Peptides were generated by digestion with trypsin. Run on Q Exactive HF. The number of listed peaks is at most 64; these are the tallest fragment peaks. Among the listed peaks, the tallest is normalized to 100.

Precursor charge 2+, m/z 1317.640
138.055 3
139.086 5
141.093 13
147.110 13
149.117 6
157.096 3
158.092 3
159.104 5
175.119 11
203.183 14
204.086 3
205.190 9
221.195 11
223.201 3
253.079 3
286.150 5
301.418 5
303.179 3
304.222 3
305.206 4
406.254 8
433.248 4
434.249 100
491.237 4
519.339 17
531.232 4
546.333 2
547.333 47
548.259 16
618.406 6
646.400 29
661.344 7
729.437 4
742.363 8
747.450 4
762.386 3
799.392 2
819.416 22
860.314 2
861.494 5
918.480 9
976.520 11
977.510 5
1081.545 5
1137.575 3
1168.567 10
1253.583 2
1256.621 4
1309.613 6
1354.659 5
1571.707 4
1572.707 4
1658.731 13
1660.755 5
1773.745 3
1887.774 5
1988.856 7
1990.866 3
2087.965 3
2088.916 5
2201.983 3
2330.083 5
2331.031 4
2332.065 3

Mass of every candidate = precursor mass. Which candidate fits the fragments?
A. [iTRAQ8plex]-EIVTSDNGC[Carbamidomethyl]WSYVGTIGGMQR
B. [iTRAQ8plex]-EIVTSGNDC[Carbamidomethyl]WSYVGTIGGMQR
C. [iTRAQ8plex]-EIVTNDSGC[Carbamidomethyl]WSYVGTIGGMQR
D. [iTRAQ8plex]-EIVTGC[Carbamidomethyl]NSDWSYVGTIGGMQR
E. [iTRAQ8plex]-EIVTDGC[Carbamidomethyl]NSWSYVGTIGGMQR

C fits best.

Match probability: 99%
Explained peaks: b1 at 434.25, b2 at 547.33, b3 at 646.40, y8 at 819.42, a2 at 519.34, y5 at 548.26, y15 at 1658.73, y1 at 175.12, b6 at 976.52, y11 at 1168.57, y9 at 918.48, a1 at 406.25, y6 at 661.34, y18 at 1988.86, a3 at 618.41, y10 at 1081.55, b5 at 861.49, y12 at 1354.66, y17 at 1887.77, y2-17 at 286.15, b4 at 747.45, y5-17 at 531.23, y14 isotope at 1572.71, y4 at 491.24, b4-18 at 729.44, y14 at 1571.71, y19 at 2087.97, y7 at 762.39, b19 at 2332.07, y16 at 1773.75, y2 at 303.18, y1-17 at 158.09, internal VG at 157.10